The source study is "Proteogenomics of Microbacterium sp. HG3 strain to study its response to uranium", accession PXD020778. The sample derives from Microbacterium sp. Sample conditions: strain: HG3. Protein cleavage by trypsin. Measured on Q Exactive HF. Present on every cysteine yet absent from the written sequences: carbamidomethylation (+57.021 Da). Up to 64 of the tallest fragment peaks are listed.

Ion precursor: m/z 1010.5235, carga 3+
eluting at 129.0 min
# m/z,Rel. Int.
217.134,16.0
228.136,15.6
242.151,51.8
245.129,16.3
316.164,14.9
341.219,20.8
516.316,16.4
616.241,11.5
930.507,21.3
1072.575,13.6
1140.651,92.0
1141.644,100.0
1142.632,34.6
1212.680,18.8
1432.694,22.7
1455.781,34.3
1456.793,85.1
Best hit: LQVLADYPTAPGCTSPFAPLWIDEIVR
Confidence in the match: 90%
Modifications: only the fixed ones; Monoisotopic mass: 3028.5368 Da; Precursor error: +3.9 ppm; Explained intensity: 48%; Backbone bonds with an ion: 6 of 26; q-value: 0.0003; Order not fixed by the main ion series: L1-Q2, L4-A10, P11-A18, P19-L20, W21-D23, E24-R27
Labelled peaks:
internal PF-28	217.134
internal QV	228.136
b_2	242.151
internal PF	245.129
internal PFA	316.164
b_3	341.219
y_4	516.316
y_7	930.507
b_10	1072.575
y_9	1140.651